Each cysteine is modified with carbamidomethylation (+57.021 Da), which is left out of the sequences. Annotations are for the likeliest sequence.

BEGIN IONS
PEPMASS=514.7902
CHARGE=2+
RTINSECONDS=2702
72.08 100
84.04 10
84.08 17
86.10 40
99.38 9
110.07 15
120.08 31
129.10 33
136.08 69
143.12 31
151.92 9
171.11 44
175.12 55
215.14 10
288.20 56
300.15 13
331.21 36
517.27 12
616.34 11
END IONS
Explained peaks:
y1 175.12
y3 331.21
y5 517.27
y6 616.34
b2 171.11
b3 300.15
a2 143.12
V immonium 72.08
E-H2O immonium 84.04
L/I immonium 86.10
Interpretation: VAEIVADVGR
Estimated confidence: 0.99
Chemical formula: C44H77N13O15 | Error: -0.4 ppm | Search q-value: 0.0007 | Residues whose order the peaks leave open: V1-A2, A6-D7, V8-G9

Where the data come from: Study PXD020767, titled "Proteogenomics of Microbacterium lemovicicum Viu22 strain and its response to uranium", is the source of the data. The biological source of the sample is Microbacterium sp. LEw-1055. Sample conditions: strain: Viu22. The protein sample was treated with trypsin for digestion. Instrument: Q Exactive HF.